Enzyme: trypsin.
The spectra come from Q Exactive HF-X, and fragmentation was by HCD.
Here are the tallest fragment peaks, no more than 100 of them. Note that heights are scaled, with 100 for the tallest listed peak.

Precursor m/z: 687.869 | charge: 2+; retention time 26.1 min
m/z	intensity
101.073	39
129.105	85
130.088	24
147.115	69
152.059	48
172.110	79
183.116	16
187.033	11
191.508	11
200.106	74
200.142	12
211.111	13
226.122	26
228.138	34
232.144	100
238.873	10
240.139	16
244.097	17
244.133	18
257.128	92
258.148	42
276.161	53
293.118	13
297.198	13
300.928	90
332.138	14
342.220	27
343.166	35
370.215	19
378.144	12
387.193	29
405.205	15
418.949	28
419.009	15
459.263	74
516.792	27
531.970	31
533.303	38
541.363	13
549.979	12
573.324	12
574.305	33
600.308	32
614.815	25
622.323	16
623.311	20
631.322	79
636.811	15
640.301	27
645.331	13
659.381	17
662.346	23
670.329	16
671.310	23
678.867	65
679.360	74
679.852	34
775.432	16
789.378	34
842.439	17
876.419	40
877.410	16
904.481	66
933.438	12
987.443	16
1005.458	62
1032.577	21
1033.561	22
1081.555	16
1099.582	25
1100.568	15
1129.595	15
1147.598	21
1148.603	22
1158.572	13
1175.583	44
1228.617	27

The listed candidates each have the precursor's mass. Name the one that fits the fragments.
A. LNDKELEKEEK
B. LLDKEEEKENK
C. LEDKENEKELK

(A)

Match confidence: 99%
Matched peaks:
147.12  y1
276.16  y2
405.21  y3
533.30  y4
662.35  y5
775.43  y6
904.48  y7
1032.58  y8
516.79  y8^2+
1147.60  y9
574.31  y9^2+
631.32  y10^2+
228.14  b2
343.17  b3
600.31  b5
842.44  b7
1099.58  b9
1228.62  b10
614.82  b10^2+
129.11  y1-H2O
130.09  y1-NH3
258.15  y2-H2O
387.19  y3-H2O
1129.60  y9-H2O
622.32  y10-H2O^2+
211.11  b2-NH3
200.14  a2
678.87  precursor-H2O^2+
679.36  precursor-NH3^2+
1148.60  y9 M+1